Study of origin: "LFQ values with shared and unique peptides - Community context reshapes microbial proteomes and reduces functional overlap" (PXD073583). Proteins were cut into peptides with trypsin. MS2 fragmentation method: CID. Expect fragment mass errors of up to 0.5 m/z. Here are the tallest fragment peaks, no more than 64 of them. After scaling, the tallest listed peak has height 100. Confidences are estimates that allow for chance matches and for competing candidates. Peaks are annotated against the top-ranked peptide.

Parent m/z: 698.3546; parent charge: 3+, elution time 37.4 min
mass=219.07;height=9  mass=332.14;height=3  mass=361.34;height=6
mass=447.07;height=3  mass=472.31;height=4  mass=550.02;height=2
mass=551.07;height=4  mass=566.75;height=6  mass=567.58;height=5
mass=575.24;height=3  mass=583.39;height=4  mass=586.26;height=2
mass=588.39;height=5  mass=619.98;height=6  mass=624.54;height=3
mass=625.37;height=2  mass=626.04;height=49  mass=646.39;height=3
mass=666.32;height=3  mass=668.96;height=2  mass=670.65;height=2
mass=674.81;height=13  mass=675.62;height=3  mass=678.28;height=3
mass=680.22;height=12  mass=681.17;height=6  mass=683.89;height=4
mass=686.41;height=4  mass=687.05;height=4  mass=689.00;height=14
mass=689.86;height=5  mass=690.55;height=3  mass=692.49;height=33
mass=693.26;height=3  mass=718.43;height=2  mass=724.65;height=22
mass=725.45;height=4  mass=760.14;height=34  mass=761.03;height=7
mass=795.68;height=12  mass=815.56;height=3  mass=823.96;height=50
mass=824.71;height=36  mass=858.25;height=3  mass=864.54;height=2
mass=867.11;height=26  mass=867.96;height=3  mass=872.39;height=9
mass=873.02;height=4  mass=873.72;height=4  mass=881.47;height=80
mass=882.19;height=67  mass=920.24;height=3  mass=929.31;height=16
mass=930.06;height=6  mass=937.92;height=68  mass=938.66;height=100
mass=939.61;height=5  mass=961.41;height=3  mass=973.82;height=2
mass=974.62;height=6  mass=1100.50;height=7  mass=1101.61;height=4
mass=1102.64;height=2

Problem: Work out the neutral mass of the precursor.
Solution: (m/z − 1.00728) × 3 = 2092.042 Da.

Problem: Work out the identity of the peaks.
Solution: 219.07 = b2, 332.14 = b3, 361.34 = y3, 575.24 = b6, 624.54 = y11 2+, 626.04 = y18 3+, 646.39 = b7, 674.81 = y19 3+, 689.00 = y12 2+, 692.49 = precursor-H2O 3+, 718.43 = y6, 724.65 = y13 2+, 760.14 = y14 2+, 795.68 = y15 2+, 823.96 = y16 2+, 867.11 = b17 2+, 872.39 = y8-H2O or y17-H2O 2+, 881.47 = y17 2+, 929.31 = y18-H2O 2+ or y18-NH3 2+, 937.92 = y18 2+, 961.41 = b10

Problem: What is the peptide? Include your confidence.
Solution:
1. AFLDGAAAEDKNATNKDLTK [99%]

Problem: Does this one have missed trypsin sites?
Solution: 2, located after K11 and K16.

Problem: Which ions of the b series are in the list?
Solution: b2, b3, b6, b7, b10 and b17.

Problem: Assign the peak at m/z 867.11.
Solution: What appears at m/z 867.11 is b17 2+, namely the first 17 residues (AFLDGAAAEDKNATNKD), charge 2+.

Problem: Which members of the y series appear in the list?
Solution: y3, y6, y11, y12, y13, y14, y15, y16, y17, y18 and y19.